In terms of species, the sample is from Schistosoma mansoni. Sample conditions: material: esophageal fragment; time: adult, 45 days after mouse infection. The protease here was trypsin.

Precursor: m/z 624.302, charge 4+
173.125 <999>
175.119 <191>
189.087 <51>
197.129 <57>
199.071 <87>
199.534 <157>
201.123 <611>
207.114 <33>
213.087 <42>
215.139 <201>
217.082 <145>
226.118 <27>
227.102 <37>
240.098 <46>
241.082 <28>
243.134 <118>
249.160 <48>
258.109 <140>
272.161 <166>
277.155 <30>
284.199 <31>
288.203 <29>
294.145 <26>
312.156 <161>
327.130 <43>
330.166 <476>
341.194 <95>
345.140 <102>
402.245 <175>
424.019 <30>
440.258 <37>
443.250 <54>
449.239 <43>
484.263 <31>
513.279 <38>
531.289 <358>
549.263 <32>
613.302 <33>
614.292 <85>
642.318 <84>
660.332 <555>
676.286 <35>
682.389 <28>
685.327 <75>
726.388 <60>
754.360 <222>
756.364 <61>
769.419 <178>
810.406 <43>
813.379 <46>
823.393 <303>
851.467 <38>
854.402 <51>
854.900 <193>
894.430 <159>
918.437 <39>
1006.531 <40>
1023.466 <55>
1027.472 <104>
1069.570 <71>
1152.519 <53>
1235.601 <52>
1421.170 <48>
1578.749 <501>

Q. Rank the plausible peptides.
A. SLEISEQEAAQREEAYEENIR
Probability correct: 0.90

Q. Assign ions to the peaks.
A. 175.119 y1, 189.087 SE-CO internal, 199.071 SE-H2O internal, 201.123 b2, 215.139 LE-CO internal, 217.082 SE internal, 240.098 EQ-H2O internal, 243.134 LE internal, 258.109 EQ internal, 288.203 y2, 312.156 b3-H2O, 327.130 SEQ-H2O internal, 330.166 b3, 345.140 SEQ internal, 402.245 y3, 443.250 b4, 513.279 y4-H2O, 531.289 y4, 642.318 y5-H2O, 660.332 y5, 754.360 y12(2+), 823.393 y6, 854.402 y14(2+), 894.430 y7, 918.437 y15(2+), 1023.466 y8, 1152.519 y9, 1578.749 y13

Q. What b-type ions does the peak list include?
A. b2, b3 and b4.

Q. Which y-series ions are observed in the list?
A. y1, y2, y3, y4, y5, y6, y7, y8, y9, y12, y13, y14 and y15.

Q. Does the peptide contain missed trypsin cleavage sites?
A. The peptide has 1, after R12.

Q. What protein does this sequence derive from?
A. Tropomyosin-2 (P42638), residues 206 to 226; the same sequence is also encoded elsewhere (other genes: 3).